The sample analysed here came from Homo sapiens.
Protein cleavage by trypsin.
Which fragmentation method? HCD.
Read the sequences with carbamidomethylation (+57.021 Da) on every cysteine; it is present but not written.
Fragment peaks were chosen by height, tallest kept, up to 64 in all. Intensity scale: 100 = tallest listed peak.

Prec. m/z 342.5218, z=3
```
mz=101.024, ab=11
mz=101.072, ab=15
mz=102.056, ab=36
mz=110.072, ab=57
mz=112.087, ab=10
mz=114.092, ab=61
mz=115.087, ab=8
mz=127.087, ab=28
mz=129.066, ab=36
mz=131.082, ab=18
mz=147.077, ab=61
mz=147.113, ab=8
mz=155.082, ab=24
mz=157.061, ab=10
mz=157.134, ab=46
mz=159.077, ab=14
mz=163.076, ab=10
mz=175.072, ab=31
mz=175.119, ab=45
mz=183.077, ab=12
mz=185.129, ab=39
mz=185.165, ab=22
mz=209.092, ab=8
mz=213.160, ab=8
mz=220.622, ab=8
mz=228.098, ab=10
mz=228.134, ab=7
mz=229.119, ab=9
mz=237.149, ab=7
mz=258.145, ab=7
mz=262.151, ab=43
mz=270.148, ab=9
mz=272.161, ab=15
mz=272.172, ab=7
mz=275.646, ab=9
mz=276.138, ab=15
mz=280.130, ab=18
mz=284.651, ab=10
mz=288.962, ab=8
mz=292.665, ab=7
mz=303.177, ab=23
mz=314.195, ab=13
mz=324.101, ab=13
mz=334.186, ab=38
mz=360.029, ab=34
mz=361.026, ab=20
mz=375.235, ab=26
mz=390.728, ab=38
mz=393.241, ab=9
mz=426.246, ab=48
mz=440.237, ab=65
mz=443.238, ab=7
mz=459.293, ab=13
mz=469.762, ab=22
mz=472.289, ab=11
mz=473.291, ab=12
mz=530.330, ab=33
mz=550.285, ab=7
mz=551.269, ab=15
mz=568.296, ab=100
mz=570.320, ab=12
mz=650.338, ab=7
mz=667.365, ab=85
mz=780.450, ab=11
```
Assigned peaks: y1 (175.119), y2 (303.177), y3 (440.237), y3^2 (220.622), y4 (568.296), y4^2 (284.651), y5 (667.365), y5^2 (334.186), y6 (780.450), y6^2 (390.728), y7^2 (426.246), y8^2 (469.762), b2 (175.072), y4-18 (550.285), y4-17 (551.269), y4-17^2 (276.138), y5-17 (650.338), b2-18 (157.061), b3-18 (228.098), a2 (147.077), int SA-28 (131.082), int AL-28 (157.134), int SA (159.077), int AL (185.129), int LV-28 (185.165), int LV (213.160), int VQ (228.134), int SAL (272.161), imm Q (101.072), imm H (110.072), imm R-17 (112.087)
Rank 1: SSALVQHQR, secure
PTMs: none; Theoretical neutral mass: 1024.5414 Da; Mass error: +2.1 ppm; Neutral mass: 1024.544 Da; Residues whose order the peaks leave open: none